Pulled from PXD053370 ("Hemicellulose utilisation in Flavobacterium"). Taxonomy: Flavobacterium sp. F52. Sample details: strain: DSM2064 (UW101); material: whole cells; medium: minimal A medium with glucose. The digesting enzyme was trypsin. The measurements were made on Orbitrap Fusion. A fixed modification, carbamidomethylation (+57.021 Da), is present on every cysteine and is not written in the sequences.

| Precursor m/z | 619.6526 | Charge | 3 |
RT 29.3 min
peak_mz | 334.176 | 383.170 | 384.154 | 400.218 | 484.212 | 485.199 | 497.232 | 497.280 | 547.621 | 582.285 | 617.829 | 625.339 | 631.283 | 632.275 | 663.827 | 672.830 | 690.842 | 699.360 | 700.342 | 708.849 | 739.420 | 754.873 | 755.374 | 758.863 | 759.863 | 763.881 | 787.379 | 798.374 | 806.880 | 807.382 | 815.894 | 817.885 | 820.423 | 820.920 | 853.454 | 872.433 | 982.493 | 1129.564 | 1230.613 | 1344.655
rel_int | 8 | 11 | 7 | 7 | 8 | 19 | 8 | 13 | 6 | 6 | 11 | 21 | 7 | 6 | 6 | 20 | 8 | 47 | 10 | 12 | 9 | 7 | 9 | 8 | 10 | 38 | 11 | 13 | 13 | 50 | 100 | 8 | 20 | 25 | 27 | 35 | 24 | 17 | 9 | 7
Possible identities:
1. IIGGTANTFEDIQNHVK [0.99]
Molecular formula: C81H129N23O27 | Bond coverage: 11 of 16 | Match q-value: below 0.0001 | Observed mass: 1855.936 Da | Stretches of unproven order: T5-A6, D11-I12, N14-K17
Matched peaks: 815.894 y15^2+, 807.382 y15-NH3^2+, 872.433 y16^2+, 853.454 y7, 982.493 y8, 625.339 y5, 672.830 y11^2+, 1129.564 y9, 806.880 y15-H2O^2+, 497.280 y4, 787.379 y14^2+, 1230.613 y10, 758.863 y13^2+, 1344.655 y11, 663.827 y11-H2O^2+